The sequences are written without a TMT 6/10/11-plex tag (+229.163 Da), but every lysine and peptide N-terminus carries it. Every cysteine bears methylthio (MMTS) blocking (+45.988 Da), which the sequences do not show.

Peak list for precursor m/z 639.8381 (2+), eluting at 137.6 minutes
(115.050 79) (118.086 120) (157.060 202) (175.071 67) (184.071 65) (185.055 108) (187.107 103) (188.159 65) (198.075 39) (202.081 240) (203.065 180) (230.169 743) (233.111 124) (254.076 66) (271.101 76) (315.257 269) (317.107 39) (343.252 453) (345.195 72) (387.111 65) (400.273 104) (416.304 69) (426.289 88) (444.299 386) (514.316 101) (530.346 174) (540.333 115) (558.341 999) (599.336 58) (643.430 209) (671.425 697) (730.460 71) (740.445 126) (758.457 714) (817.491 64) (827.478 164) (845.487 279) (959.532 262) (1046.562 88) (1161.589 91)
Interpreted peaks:
118.086	y1
233.111	y2
343.252	b1
444.299	b2
558.341	b3
671.425	b4
758.457	b5
845.487	b6
959.532	b7
1046.562	b8
1161.589	b9
426.289	b2-H2O
540.333	b3-H2O
740.445	b5-H2O
827.478	b6-H2O
315.257	a1
416.304	a2
530.346	a3
643.430	a4
730.460	a5
817.491	a6
157.060	int(SS-H2O)
175.071	int(SS)
184.071	int(SN-H2O)
185.055	int(SD-H2O)
202.081	int(SN)
203.065	int(SD)
317.107	int(NSD)
230.169	whole tag
Candidates:
1. LTNLSSNSDV [confident]
Mods: only the fixed ones | Theoretical neutral mass: 1277.6666 Da | Precursor error: -3.9 ppm | Bonds covered: 9 of 9 | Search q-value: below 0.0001 | Neutral mass: 1277.662 Da

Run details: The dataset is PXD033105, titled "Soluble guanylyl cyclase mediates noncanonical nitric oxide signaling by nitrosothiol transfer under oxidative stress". Species listed for the study: Mus musculus and Rattus norvegicus. Protease for the digest: trypsin. Instrument = Q Exactive HF.